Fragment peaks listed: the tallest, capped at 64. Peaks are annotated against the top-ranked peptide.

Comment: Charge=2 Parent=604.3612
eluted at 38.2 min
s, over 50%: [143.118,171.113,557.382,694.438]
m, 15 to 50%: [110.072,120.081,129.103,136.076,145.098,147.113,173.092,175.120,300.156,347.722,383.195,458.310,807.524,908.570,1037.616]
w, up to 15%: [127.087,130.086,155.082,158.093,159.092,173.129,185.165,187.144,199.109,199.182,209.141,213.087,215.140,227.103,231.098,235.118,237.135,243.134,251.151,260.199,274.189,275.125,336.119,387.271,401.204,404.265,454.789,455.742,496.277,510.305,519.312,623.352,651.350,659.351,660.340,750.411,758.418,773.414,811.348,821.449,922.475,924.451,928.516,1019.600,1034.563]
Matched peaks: [(175.120, "y1"), (274.189, "y2"), (387.271, "y3"), (458.310, "y4"), (557.382, "y5"), (694.438, "y6"), (347.722, "y6(2+)"), (807.524, "y7"), (404.265, "y7(2+)"), (908.570, "y8"), (454.789, "y8(2+)"), (1037.616, "y9"), (519.312, "y9(2+)"), (171.113, "b2"), (300.156, "b3"), (401.204, "b4"), (651.350, "b6"), (750.411, "b7"), (821.449, "b8"), (158.093, "y1-NH3"), (1019.600, "y9-H2O"), (510.305, "y9-H2O(2+)"), (383.195, "b4-H2O"), (496.277, "b5-H2O"), (143.118, "a2"), (623.352, "a6"), (187.144, "TL-CO internal"), (209.141, "HV-CO internal"), (213.087, "ET-H2O internal"), (215.140, "TL internal"), (231.098, "ET internal"), (237.135, "HV internal"), (243.134, "LE internal"), (251.151, "LH internal"), (110.072, "imm. H")]
Peptide: GLETLHVALVR
Match probability: 99%
Modified residues: none
Molecular formula: C54H94N16O15
Calculated mass: 1206.7085 Da
Share of listed intensity explained: 71%
Backbone bonds with an ion: 9 of 10
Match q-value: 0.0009
Neutral mass: 1206.708 Da
Order taken from the database: G1-L2

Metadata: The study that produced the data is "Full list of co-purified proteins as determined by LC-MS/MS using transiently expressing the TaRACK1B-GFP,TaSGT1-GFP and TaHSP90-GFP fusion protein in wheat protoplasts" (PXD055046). Sample origin: Triticum aestivum. Conditions of this sample: material: protoplasts; genotype: transient expression of TaSGT1-GFP; treatment: bait TaSGT1-GFP; time: 16 h after transfection; extract: immunoprecipitation eluate. The digestion used trypsin. The fragmentation method was HCD.